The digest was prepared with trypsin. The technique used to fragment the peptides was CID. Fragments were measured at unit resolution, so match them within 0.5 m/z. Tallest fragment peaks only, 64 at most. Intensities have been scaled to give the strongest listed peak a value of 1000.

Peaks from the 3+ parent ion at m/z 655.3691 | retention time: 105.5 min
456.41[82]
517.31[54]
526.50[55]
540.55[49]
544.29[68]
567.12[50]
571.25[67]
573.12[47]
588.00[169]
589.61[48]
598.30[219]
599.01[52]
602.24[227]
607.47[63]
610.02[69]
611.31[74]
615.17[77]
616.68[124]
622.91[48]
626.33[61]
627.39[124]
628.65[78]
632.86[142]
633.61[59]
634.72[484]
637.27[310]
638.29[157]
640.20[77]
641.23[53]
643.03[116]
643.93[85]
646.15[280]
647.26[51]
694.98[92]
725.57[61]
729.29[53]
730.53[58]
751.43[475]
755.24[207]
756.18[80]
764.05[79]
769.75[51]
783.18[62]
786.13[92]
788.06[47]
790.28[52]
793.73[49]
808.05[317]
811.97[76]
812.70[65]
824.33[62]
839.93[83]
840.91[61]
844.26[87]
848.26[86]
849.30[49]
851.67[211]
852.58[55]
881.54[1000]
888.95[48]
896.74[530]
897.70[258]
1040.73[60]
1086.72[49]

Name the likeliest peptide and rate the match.
TTFIIDEQGK(+8.01)VLDVIEK(+8.01)
Conf.: firm, 99%

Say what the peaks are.
y15²⁺ (881.54) | b16-H2O²⁺ (896.74) | y13²⁺ (751.43) | y14²⁺ (808.05) | y11²⁺ (637.27) | y12²⁺ (694.98) | y5 (611.31)